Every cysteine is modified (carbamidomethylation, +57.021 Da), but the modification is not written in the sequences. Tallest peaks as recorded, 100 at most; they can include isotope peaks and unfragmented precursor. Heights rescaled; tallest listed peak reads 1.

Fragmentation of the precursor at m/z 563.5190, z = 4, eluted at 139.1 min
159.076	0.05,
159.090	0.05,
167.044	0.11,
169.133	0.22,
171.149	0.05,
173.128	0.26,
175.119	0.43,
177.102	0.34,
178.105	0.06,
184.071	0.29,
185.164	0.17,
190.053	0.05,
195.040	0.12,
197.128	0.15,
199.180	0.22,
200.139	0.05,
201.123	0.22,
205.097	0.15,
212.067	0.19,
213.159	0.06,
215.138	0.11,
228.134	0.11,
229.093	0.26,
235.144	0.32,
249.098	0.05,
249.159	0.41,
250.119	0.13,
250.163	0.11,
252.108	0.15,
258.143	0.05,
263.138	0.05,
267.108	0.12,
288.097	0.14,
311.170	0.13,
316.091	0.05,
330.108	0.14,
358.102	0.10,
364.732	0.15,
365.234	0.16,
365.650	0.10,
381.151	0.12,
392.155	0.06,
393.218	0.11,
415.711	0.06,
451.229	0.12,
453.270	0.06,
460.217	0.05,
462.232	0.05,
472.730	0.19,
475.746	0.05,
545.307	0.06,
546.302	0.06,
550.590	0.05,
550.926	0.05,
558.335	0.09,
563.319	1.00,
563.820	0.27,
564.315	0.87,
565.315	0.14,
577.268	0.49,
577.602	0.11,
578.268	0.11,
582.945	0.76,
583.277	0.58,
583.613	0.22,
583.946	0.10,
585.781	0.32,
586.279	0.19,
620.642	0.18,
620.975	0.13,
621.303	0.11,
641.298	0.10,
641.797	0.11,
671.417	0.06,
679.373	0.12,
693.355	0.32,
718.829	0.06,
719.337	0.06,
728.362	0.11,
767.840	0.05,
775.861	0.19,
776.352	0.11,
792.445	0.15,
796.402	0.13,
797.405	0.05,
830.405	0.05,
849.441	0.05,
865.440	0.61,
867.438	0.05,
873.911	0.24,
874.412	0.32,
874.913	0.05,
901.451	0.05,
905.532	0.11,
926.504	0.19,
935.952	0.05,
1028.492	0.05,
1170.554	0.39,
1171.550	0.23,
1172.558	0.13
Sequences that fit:
  NNYLPVNHEPENHELFER, probability 99%
Molecular formula: C99H143N29O32
Monoisotopic mass: 2250.0454 Da
Matched intensity: 41%
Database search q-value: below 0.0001
Order not fixed by the main ion series: H8-E9, P10-E11, E14-L15, F16-E17
What each peak is: y1 175.119, b2-17 212.067, b2 229.093, int PVN 311.170, int NHE 381.151, b3 392.155, y6^2+ 415.711, y3 451.229, y7^2+ 472.730, y4-18 546.302, y13^3+ 550.590, y13^3+ isotope 550.926, y9-17^2+ 577.268, y14^3+ 582.945, y14^3+ isotope 583.277, y14^3+ 2nd isotope 583.613, y14^3+ 3rd isotope 583.946, y9^2+ 585.781, y9^2+ isotope 586.279, y15^3+ 620.642, y15^3+ isotope 620.975, y10-18^2+ 641.298, y10-17^2+ 641.797, y5 693.355, y11^2+ 718.829, y11^2+ isotope 719.337, y12^2+ 775.861, y6 830.405, y14^2+ 873.911, y14^2+ isotope 874.412, y14^2+ 2nd isotope 874.913, y9 1170.554, y9 isotope 1171.550, y9 2nd isotope 1172.558

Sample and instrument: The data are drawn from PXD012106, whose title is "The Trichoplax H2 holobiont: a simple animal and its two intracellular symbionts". The sample was obtained from Trichoplax sp. H2. Recorded for this sample: material: whole animals. The proteins underwent trypsin digestion. MS instrument: Q Exactive | fragmentation: HCD.